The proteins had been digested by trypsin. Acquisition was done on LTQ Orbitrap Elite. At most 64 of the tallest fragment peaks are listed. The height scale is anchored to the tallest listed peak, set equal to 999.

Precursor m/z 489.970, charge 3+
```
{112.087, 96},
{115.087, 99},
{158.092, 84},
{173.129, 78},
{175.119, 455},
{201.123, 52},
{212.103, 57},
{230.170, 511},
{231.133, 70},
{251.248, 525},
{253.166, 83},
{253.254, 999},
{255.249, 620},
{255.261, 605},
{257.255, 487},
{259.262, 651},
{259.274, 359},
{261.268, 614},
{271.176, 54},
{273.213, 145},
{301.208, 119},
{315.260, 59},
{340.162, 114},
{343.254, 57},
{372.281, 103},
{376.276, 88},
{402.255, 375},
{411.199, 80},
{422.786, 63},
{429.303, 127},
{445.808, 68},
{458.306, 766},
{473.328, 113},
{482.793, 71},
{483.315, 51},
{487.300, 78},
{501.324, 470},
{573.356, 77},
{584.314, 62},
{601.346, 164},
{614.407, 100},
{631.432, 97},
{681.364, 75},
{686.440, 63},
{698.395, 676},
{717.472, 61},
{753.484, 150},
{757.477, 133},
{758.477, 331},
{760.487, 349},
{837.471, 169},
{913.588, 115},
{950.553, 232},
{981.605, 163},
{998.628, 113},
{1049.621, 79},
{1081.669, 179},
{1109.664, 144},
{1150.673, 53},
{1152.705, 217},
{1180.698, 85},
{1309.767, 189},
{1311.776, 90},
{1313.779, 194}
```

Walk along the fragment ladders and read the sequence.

The precursor's neutral mass is 1466.888 Da, given m/z 489.970 and charge 3+.

Stepping through the y ions from the C-terminus, beginning from water plus a proton (19.018):
y1 175.119: +156.101 = R
y? 487.300: +312.181 = a gap, not read here
y? 601.346: +114.046 = N
y? 698.395: +97.049 = P
The whole peptide (MH+) lies 769.50 above the last y ion, matching a gap, not read here

b ladder, read from the N-terminal end, beginning with a proton (1.007):
b1 301.208: +300.201 = A with the terminal +229.16
b2 402.255: +101.047 = T
b3 501.324: +99.069 = V
b4 614.407: +113.083 = L/I
b? 981.605: +367.198 = a gap, not read here
b? 1109.664: +128.059 = Q
b? 1180.698: +71.034 = A
Subtracting water and the last b ion from MH+: 269.19 = a gap that could be L/I + R

Across the two ladders, b 614.407 to the complement of y 698.395: 156.10 = R
Across the two ladders, b 1180.698 to the complement of y 175.119: 113.09 = L/I

Matched to (+229.16)-ATVIRPNQAIR, 1466.888 Da calc. These steps cannot tell L from I.

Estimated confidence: high
Matched peaks:
| m/z | ion |
|---|---|
| 112.09 | immonium R-NH3 |
| 158.09 | y1-NH3 |
| 175.12 | y1 |
| 230.17 | intact tag |
| 271.18 | y2-NH3 |
| 273.21 | a1 |
| 301.21 | b1 |
| 340.16 | PNQ internal |
| 402.26 | b2 |
| 411.20 | PNQA internal |
| 473.33 | a3 |
| 482.79 | b7-NH3 2+ |
| 483.32 | b3-H2O |
| 487.30 | y4 |
| 501.32 | b3 |
| 584.31 | y5-NH3 |
| 601.35 | y5 |
| 614.41 | b4 |
| 681.36 | y6-NH3 |
| 698.40 | y6 |
| 753.48 | b5-NH3 |
| 837.47 | y7-NH3 |
| 950.55 | y8-NH3 |
| 981.61 | b7 |
| 1049.62 | y9-NH3 |
| 1081.67 | a8 |
| 1109.66 | b8 |
| 1150.67 | y10-NH3 |
| 1152.71 | a9 |
| 1180.70 | b9 |